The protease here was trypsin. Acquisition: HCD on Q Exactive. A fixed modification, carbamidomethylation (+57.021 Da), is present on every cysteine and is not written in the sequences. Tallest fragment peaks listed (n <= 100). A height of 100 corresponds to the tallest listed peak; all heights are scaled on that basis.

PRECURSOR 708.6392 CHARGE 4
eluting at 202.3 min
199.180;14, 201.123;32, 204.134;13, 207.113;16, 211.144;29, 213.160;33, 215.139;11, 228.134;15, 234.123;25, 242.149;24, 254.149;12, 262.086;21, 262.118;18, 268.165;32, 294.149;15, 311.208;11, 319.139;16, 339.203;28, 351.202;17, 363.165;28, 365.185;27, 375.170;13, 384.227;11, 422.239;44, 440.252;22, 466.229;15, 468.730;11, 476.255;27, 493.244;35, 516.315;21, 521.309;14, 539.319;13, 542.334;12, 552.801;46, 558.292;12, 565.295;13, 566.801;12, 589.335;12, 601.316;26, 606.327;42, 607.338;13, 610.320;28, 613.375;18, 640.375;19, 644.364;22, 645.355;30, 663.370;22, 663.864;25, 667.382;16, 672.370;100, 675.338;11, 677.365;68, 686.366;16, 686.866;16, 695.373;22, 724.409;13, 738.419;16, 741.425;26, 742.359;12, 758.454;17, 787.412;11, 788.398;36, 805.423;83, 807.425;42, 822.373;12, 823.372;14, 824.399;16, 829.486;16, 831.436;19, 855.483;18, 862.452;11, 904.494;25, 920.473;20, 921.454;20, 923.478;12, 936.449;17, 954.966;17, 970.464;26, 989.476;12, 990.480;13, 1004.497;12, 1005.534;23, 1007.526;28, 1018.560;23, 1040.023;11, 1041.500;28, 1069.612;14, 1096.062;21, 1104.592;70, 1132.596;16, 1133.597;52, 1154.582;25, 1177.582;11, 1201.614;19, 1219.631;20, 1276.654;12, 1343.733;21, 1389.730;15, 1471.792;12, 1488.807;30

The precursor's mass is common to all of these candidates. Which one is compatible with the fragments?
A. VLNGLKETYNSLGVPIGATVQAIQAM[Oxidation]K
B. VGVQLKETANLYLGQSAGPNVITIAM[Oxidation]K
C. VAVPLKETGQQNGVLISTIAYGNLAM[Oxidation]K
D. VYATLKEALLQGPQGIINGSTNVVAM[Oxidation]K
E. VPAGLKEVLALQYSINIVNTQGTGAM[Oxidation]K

It's A: VLNGLKETYNSLGVPIGATVQAIQAM[Oxidation]K. b and y ions matched: 22 for A, 4 for B, 2 for C, 4 for D and 4 for E.

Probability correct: 99%
Peak identities: 201.123 = int(SL) | 211.144 = int(PI) | 213.160 = b2+ | 228.134 = int(LN) | 242.149 = int(IQ) | 254.149 = int(GVP) | 268.165 = int(PIG) | 294.149 = y2+ | 339.203 = int(PIGA) | 365.185 = y3+ | 384.227 = b4+ | 440.252 = int(PIGAT) | 493.244 = y4+ | 539.319 = int(PIGATV) | 558.292 = b10-NH3++ | 566.801 = b10++ | 601.316 = b11-H2O++ | 606.327 = y5+ | 610.320 = b11++ | 640.375 = y13-CH4SO++ | 663.370 = y13-H2O++ | 663.864 = y13-NH3++ | 672.370 = y13++ | 677.365 = y6+ | 686.366 = b13-H2O++ | 686.866 = b13-NH3++ | 695.373 = b13++ | 741.425 = y7-CH4SO+ | 788.398 = y7-NH3+ | 805.423 = y7+ | 855.483 = b8+ | 904.494 = y8+ | 1005.534 = y9+ | 1018.560 = b9+ | 1104.592 = b22-H2O++ | 1132.596 = b10+ | 1133.597 = y11+ | 1201.614 = b11-H2O+ | 1219.631 = b11+ | 1343.733 = y13+ | 1389.730 = b13+ | 1471.792 = b14-NH3+ | 1488.807 = b14+